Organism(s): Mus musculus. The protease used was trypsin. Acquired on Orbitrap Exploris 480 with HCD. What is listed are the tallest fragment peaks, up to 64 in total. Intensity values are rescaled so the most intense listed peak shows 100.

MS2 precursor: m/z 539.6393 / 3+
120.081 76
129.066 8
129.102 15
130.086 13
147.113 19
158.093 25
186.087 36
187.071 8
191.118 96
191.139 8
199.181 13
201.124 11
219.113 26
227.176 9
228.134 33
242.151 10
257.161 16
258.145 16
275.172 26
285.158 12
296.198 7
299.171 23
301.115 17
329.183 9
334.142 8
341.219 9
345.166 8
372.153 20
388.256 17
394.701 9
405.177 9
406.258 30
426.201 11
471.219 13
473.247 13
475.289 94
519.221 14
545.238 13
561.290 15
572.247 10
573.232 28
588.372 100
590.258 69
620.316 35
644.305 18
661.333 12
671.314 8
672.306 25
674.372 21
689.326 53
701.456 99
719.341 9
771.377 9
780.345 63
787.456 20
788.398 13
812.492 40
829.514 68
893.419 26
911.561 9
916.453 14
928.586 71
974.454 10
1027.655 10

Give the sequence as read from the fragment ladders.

The precursor, m/z 539.6393 with charge state 3+, has neutral mass 1615.896 Da.

y series, read from the C-terminus, starting from water plus a proton (19.018):
y1 147.113: +128.095 = K
y2 275.172: +128.059 = Q
y3 388.256: +113.084 = L/I
y4 475.289: +87.033 = S
y5 588.372: +113.083 = L/I
y6 701.456: +113.084 = L/I
y7 829.514: +128.058 = Q
y8 928.586: +99.072 = V
y9 1027.655: +99.069 = V
Step from the final y ion to the whole peptide (MH+): 589.25 = residues left unassigned

b series (read from the N-terminus; start 1.007, a proton):
b2 219.113: +218.106 = a mass that would fit A + F
b? 405.177: +186.064 = a mass that would fit W, or A + D, or E + G
b? 519.221: +114.044 = N
b? 590.258: +71.037 = A
b? 689.326: +99.068 = V
b? 788.398: +99.072 = V
b? 916.453: +128.055 = Q

These singly charged ions give only part of the sequence: (218.106 Da)(186.064 Da)NAVVQLLSLQK. L is written for L/I.

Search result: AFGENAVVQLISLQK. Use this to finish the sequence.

218.106 Da is AF, whose residues add up to 218.106.
186.064 Da is GE, whose residues add up to 186.064.
Total: 1615.893 Da calculated, 1615.896 Da from the precursor.

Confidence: high, 99%
Assignments:
y1	147.113
y2	275.172
y3	388.256
y4	475.289
y5	588.372
y6	701.456
y7	829.514
y8	928.586
y9	1027.655
b2	219.113
b4	405.177
b5	519.221
b6	590.258
b7	689.326
b8	788.398
b9	916.453
y1-H2O	129.102
y1-NH3	130.086
y2-H2O	257.161
y2-NH3	258.145
y7-NH3	812.492
y7-H2O 2+	406.258
y8-NH3	911.561
b6-H2O	572.247
b6-NH3	573.232
b7-H2O	671.314
b7-NH3	672.306
a2	191.118
a7	661.333
int. NA-CO	158.093
int. NA	186.087
int. GE	187.071
int. LI-CO	199.181
int. IS	201.124
int. LI	227.176
int. VQ	228.134
int. QL	242.151
int. NAV	285.158
int. GEN	301.115
int. SLQ	329.183
int. FGE	334.142
int. VQL	341.219
int. GENA	372.153
imm(F)	120.081